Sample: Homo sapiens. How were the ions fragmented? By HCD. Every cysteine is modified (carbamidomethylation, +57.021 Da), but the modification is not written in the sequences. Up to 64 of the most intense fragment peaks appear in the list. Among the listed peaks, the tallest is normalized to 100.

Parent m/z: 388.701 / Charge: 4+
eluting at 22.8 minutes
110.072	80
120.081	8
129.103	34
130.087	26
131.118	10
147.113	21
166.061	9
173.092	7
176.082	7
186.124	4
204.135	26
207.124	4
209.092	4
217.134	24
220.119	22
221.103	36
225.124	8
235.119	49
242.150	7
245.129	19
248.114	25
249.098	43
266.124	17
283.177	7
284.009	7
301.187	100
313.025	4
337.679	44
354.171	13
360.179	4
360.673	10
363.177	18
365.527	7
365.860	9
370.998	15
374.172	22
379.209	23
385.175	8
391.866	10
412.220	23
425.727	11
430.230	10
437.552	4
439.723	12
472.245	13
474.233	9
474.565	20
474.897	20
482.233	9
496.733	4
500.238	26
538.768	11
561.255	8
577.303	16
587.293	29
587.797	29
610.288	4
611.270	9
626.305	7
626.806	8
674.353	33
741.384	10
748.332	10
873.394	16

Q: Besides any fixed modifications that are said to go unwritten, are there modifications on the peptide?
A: No, none.

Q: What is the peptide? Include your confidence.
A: LQHPHQHPFEPGK
Assignment confidence: 99%
Not ruled out: none

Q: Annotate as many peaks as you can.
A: 301.187: y3, 110.072: imm(H), 235.119: int. HP, 337.679: y6 2+, 129.103: y1-H2O, 674.353: y6, 587.797: y10 2+ isotope, 587.293: y10 2+, 204.135: y2, 500.238: int. QHPH, 130.087: y1-NH3, 217.134: int. PF-CO, 379.209: b3, 412.220: y4-H2O, 374.172: int. PFE, 147.113: y1, 245.129: int. PF, 363.177: int. QHP, 266.124: int. QH, 577.303: y5, 439.723: b7 2+, 538.768: y9 2+, 391.866: y10 3+, 430.230: y4, 741.384: b6, 626.806: b10 2+ isotope, 120.081: imm(F), 225.124: b2-NH3, 283.177: y3-H2O, 626.305: b10 2+, 242.150: b2, 186.124: y2-H2O, 437.552: y11 3+, 207.124: int. HP-CO

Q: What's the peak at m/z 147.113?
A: The signal at m/z 147.113 is annotated y1: the last residue (K), charge 1+.